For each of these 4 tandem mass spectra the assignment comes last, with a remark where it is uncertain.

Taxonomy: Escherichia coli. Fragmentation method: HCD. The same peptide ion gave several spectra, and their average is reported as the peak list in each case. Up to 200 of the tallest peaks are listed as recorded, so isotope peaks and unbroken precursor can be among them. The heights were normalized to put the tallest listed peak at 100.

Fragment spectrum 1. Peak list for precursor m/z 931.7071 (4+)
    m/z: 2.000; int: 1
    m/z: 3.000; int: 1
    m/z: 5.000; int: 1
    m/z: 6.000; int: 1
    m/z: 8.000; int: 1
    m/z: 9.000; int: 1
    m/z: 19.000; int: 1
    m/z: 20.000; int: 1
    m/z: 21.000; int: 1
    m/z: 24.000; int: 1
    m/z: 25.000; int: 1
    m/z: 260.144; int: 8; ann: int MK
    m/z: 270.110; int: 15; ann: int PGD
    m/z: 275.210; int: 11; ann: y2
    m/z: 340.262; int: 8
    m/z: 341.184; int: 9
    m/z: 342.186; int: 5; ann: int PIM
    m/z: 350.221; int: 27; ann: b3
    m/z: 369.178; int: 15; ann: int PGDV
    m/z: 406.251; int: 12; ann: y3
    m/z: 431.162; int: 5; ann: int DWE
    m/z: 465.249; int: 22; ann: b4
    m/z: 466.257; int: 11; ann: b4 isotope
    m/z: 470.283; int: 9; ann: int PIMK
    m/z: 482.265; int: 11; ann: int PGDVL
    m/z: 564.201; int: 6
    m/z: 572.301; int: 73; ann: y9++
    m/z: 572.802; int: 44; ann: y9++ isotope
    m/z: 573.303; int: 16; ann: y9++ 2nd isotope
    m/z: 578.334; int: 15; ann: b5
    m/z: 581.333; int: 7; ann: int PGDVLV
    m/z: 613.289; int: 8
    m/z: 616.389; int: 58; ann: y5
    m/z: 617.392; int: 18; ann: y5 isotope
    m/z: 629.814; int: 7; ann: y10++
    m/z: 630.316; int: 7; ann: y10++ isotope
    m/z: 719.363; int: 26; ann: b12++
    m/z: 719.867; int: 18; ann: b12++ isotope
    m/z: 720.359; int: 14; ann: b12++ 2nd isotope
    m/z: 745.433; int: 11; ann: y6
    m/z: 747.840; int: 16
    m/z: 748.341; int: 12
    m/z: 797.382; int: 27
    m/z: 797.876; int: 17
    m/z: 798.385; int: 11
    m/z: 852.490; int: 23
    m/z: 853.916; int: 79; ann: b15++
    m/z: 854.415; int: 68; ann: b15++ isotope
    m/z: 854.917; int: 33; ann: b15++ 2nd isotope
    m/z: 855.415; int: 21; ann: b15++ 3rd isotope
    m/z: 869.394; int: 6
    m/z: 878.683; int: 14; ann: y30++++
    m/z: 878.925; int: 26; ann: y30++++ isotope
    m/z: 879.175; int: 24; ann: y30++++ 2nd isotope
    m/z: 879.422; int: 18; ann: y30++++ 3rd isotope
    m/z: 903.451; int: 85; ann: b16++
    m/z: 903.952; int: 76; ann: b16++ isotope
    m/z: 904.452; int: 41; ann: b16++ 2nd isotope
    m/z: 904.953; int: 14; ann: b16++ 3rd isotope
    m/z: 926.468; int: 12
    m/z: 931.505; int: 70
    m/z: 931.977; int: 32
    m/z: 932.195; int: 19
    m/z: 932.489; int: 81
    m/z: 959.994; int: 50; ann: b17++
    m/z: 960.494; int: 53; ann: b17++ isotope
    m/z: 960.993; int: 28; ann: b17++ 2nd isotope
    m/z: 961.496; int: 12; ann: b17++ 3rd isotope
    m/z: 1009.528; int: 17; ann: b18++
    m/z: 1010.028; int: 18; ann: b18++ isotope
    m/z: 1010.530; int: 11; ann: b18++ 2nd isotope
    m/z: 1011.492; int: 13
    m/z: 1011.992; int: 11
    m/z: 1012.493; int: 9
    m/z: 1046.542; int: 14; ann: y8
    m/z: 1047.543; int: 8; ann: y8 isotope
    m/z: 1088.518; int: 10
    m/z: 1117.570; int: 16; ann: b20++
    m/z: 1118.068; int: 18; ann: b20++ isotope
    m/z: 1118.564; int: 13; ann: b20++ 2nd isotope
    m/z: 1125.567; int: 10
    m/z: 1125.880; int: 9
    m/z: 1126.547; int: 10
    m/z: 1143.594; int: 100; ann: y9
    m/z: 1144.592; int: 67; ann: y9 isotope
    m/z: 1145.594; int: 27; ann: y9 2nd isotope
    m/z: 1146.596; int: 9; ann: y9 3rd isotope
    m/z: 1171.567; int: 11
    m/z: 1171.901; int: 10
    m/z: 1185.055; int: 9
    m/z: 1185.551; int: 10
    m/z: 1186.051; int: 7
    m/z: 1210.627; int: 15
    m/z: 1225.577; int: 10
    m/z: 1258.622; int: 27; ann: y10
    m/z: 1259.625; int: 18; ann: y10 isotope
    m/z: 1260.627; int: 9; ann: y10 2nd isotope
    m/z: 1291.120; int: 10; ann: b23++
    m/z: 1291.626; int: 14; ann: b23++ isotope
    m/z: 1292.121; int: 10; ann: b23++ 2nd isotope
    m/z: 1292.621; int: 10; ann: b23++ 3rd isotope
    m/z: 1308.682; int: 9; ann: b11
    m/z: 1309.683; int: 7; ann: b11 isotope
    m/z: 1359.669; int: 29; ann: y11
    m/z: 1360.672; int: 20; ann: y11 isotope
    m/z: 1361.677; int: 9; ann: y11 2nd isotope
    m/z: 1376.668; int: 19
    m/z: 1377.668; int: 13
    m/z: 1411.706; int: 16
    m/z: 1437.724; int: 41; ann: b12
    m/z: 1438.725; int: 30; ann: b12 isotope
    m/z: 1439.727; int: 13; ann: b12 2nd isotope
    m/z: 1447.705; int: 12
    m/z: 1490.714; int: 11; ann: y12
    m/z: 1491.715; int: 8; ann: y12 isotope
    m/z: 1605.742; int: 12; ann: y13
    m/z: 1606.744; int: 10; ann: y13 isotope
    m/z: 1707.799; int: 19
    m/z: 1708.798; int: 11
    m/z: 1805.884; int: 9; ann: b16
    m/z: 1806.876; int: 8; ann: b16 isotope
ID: VIHDISEMNRIEPGDVLVTDMTDPDWEPIMKK
Confidence in the match: 0.99
Not ruled out: none in contention
Calculated mass: 3722.7994 Da | Intensity explained: 75% | From protein: Phosphoenolpyruvate synthase (ppsA, P23538) | Residues: 376-407 | Protein's organism: Escherichia coli | Order not shown by the fragments: V1-I2, S6-I11, P13-D15, D25-W26, P28-I29

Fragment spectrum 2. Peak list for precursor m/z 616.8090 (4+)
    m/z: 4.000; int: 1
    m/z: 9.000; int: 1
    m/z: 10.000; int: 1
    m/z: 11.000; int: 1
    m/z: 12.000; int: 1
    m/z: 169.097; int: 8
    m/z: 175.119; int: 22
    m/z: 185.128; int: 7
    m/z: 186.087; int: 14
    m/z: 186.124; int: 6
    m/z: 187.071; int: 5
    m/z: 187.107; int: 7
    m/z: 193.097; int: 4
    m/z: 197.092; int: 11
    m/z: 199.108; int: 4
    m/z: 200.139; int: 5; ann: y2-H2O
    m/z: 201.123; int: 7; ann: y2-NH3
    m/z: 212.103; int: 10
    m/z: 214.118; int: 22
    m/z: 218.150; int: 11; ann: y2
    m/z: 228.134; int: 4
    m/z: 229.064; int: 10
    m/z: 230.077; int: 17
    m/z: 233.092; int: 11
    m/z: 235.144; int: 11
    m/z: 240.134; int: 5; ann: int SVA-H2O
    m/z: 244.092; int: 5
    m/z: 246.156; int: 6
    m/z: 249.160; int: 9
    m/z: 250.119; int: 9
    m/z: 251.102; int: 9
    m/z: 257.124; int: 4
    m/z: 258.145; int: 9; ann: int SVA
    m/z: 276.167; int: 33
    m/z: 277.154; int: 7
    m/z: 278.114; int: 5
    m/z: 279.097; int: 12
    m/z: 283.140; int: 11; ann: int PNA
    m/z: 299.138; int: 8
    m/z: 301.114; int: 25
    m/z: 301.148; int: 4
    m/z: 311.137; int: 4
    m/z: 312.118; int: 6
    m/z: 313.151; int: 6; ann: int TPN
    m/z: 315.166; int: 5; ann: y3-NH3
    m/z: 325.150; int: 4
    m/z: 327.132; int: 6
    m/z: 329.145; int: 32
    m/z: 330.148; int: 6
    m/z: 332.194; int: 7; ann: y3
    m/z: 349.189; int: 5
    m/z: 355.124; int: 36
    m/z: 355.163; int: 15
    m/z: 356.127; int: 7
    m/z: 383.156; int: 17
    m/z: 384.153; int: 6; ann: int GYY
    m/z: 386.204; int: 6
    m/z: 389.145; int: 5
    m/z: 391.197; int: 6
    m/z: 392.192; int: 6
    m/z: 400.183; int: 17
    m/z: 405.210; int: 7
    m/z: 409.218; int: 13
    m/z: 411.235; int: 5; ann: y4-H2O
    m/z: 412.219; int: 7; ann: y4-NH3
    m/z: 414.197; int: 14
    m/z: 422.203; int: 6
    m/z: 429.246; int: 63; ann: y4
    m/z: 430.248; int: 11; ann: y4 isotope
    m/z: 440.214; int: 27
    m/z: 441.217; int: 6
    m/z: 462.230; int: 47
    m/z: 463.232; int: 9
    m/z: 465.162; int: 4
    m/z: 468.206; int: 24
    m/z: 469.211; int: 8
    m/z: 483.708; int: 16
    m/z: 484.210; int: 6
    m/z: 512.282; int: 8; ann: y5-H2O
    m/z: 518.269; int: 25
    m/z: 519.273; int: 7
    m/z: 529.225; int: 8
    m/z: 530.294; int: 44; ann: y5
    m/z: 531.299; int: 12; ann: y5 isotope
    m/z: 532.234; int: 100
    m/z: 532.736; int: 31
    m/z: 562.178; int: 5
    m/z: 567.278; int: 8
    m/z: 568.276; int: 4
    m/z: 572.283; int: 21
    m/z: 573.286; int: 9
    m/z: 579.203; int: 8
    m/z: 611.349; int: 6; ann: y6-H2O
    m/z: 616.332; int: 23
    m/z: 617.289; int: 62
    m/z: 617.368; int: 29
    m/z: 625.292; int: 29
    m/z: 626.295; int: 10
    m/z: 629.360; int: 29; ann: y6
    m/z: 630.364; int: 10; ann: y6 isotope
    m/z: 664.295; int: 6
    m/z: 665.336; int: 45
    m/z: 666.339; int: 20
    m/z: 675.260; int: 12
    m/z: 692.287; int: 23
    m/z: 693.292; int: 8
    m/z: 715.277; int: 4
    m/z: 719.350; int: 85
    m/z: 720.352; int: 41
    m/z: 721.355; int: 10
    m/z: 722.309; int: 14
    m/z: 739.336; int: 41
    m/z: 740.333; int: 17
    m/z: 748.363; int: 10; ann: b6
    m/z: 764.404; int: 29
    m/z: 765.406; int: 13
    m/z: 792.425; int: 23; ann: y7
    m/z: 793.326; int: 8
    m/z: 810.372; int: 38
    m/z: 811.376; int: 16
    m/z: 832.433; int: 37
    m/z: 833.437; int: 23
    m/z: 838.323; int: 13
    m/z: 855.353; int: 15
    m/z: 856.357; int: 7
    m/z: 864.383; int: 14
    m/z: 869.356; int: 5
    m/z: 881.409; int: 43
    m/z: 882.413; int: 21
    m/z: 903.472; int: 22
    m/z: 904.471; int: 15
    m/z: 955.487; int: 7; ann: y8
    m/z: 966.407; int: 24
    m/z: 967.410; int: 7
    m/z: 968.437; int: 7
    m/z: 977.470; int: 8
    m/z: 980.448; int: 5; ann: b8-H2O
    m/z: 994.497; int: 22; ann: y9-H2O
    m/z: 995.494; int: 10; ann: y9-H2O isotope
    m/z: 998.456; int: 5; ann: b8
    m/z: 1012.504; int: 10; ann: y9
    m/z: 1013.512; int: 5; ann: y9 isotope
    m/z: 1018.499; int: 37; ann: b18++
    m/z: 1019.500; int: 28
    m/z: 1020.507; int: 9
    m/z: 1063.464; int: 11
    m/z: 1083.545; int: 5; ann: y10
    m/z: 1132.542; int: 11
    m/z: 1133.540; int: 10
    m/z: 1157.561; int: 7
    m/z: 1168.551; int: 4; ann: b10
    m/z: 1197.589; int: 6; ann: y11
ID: VKDQNYYSVAVNAGYYVTPNAK
Confidence in the match: 0.99
Not ruled out: none in contention
Calculated mass: 2463.2070 Da | Intensity explained: 19% | From protein: Protease 7 (ompT, P09169) | Residues: 245-266 | Protein's organism: Escherichia coli | Order not shown by the fragments: V1-Y6, Y7-S8, V9-A10, A21-K22

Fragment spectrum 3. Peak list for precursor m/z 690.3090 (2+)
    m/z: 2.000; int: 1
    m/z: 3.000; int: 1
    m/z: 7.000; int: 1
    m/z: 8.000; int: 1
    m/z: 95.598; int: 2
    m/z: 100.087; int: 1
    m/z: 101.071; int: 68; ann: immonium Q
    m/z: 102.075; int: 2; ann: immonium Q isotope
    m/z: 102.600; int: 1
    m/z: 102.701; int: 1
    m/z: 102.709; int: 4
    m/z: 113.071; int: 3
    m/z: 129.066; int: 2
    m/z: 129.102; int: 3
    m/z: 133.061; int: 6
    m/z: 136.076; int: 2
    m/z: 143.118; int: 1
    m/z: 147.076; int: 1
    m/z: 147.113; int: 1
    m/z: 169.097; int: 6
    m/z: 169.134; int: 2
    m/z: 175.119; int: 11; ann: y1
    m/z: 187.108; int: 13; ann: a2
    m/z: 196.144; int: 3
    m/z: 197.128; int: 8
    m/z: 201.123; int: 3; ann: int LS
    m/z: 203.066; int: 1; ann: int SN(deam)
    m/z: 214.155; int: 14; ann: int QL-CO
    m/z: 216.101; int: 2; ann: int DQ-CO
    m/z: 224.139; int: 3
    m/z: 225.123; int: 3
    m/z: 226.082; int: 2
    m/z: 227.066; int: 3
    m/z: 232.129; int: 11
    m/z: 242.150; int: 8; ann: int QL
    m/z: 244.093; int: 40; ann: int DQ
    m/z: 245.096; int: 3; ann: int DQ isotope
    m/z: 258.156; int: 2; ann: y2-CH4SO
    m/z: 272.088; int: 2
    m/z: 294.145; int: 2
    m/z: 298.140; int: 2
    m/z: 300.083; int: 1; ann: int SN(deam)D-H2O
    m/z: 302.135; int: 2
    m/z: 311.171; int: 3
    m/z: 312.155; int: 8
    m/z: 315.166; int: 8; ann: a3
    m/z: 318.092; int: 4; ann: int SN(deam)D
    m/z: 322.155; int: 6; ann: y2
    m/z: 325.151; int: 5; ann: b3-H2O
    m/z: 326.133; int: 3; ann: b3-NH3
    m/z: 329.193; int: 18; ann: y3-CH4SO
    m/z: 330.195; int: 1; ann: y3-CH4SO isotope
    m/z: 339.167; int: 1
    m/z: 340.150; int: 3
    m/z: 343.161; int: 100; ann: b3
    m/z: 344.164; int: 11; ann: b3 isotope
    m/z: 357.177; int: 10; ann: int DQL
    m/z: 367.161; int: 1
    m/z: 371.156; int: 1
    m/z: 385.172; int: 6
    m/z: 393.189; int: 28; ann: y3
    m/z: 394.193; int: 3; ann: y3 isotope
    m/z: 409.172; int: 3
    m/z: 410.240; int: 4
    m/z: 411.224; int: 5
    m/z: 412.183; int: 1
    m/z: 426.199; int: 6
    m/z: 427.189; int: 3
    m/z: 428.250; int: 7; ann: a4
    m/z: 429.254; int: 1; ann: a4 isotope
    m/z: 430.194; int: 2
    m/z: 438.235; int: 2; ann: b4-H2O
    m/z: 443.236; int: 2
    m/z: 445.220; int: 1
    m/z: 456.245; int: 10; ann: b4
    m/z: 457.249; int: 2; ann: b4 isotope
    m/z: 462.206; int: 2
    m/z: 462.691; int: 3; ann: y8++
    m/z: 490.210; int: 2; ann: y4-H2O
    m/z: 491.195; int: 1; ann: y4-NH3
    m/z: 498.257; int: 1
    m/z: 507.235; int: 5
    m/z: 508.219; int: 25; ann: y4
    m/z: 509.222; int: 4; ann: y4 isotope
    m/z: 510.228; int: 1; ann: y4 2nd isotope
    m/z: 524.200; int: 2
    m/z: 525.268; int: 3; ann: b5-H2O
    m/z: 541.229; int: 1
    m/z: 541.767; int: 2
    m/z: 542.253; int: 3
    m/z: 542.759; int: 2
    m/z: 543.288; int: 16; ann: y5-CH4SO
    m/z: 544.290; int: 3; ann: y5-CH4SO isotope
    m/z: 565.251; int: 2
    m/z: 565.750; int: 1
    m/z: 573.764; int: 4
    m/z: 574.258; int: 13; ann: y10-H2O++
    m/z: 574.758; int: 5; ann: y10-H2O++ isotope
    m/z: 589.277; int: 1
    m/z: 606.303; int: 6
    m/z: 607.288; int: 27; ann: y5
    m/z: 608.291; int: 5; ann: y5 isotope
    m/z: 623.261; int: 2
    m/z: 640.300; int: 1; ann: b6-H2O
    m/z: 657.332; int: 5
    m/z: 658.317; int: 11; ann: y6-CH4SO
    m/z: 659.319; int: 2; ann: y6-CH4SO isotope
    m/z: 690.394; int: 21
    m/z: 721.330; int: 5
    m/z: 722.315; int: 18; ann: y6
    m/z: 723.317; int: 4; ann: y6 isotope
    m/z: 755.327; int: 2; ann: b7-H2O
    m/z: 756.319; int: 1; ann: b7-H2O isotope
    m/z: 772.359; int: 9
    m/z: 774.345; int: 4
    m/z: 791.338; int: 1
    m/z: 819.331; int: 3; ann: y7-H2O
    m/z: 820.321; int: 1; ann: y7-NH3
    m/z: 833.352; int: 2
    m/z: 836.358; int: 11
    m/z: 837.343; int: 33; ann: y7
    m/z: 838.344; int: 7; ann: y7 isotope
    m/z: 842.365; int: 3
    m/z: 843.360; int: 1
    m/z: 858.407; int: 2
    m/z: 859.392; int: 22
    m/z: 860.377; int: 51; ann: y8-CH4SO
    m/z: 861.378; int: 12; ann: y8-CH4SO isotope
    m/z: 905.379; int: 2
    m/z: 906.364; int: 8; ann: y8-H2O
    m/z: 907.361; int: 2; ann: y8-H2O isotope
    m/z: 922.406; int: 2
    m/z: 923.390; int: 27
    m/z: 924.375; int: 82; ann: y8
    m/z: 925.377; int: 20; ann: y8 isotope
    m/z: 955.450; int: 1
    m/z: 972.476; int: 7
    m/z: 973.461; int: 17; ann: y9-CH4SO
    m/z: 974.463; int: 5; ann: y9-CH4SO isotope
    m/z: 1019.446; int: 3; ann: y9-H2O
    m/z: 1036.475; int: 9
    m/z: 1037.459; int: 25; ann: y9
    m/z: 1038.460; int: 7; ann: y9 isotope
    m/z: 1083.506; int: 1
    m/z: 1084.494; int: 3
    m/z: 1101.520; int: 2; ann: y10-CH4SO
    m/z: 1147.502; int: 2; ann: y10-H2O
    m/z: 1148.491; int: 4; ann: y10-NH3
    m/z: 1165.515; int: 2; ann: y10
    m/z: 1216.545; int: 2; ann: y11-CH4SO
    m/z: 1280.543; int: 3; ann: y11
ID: VDQLSN(deam)DVN(deam)AM(ox)R
Confidence in the match: 0.99
Not ruled out: none in contention
Calculated mass: 1378.6035 Da | Intensity explained: 73% | From protein: Major outer membrane lipoprotein Lpp (lpp, P69776) | Residues: 41-52 | Protein's organism: Escherichia coli | Order not shown by the fragments: none

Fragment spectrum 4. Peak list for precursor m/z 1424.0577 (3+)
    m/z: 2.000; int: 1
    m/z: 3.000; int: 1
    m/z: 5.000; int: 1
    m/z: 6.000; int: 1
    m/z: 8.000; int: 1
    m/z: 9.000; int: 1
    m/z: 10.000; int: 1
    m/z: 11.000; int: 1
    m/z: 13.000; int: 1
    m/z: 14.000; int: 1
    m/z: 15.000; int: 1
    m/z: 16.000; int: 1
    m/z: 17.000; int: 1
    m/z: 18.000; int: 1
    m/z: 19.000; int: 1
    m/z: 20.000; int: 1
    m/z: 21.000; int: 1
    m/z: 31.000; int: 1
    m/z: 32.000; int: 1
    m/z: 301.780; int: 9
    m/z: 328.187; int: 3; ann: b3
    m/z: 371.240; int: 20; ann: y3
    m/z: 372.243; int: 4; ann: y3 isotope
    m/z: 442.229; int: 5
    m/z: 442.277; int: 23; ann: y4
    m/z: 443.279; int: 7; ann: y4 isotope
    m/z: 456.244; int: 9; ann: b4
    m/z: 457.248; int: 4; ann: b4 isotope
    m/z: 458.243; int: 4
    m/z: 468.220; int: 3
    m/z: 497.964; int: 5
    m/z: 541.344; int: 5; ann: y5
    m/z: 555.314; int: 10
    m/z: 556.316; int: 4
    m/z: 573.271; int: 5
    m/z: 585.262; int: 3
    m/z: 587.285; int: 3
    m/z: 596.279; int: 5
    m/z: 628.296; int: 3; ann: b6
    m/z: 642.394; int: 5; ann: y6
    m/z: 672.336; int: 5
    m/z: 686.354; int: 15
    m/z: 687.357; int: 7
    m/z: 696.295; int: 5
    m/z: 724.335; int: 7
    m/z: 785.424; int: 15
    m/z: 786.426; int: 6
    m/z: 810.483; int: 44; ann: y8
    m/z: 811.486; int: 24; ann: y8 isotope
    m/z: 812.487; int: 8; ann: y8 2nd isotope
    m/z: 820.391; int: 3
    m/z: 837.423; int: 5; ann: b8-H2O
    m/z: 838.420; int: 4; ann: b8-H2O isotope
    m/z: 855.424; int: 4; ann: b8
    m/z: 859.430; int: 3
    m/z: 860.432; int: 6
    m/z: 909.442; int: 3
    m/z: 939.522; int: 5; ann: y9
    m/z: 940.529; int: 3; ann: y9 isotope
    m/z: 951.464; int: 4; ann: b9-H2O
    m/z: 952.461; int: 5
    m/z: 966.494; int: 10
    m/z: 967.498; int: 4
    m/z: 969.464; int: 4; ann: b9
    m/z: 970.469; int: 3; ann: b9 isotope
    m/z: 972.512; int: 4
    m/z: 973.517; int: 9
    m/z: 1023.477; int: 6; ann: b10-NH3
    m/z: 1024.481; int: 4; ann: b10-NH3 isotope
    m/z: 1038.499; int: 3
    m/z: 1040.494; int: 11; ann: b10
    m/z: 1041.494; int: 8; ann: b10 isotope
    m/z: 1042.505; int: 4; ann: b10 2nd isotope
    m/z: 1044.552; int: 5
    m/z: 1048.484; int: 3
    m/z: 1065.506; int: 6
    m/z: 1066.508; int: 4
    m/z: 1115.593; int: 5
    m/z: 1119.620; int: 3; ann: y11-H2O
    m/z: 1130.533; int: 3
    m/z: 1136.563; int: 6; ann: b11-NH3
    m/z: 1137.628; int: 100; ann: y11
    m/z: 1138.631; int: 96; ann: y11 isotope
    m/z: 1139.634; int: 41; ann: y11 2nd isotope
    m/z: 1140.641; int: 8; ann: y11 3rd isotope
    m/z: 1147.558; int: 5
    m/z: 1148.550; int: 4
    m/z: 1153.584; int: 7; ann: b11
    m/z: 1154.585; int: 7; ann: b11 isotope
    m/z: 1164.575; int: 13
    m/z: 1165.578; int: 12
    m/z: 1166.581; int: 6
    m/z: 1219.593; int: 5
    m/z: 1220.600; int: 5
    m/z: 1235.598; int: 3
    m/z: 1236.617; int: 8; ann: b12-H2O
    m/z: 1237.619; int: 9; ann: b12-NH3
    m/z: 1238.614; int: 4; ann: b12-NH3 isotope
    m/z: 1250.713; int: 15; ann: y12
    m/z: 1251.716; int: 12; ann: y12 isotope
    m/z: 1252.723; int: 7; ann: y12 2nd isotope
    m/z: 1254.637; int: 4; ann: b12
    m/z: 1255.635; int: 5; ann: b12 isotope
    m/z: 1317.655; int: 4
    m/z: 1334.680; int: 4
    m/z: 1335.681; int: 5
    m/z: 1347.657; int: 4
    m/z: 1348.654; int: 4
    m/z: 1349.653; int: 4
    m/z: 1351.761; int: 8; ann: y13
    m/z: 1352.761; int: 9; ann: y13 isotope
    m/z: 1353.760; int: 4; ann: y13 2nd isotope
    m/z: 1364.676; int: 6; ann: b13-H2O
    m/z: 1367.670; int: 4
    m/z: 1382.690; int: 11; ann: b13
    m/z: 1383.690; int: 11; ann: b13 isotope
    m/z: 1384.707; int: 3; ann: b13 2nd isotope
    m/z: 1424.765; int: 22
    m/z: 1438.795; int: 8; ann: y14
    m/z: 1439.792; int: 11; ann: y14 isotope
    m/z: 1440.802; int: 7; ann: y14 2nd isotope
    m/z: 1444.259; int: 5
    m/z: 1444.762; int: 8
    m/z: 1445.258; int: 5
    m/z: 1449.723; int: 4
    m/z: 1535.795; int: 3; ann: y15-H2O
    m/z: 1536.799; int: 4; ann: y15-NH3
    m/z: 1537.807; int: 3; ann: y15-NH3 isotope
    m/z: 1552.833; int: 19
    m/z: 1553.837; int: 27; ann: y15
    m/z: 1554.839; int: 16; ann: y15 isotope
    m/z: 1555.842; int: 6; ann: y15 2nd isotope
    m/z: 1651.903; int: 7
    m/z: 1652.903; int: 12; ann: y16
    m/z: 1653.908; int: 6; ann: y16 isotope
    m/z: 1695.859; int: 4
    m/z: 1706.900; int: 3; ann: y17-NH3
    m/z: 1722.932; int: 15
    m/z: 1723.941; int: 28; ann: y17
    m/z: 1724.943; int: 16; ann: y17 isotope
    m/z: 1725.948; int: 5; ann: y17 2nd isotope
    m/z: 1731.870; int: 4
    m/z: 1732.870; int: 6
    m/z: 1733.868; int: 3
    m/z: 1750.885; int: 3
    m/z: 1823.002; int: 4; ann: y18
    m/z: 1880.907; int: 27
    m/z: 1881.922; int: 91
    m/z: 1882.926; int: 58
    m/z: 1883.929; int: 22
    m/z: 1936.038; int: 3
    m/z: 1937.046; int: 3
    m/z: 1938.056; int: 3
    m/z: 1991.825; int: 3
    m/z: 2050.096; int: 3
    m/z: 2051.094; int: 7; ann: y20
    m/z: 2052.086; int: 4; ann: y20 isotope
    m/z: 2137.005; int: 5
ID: VEVQGDLNNALTQPQN(deam)QQQLNNVAVN(deam)STLPTEPATVAPVR
Confidence in the match: 0.45
Not ruled out: VEVQGDLNNALTQPQN(deam)QQQLN(deam)NVAVNSTLPTEPATVAPVR (0.25); VEVQGDLNNALTQPQN(deam)QQQLNN(deam)VAVNSTLPTEPATVAPVR (0.10); VEVQGDLNNALTQPQNQQQLN(deam)NVAVN(deam)STLPTEPATVAPVR (0.05)
From protein: Cell division protein DamX (damX, P11557) | Residues: 195-234 | Protein's organism: Escherichia coli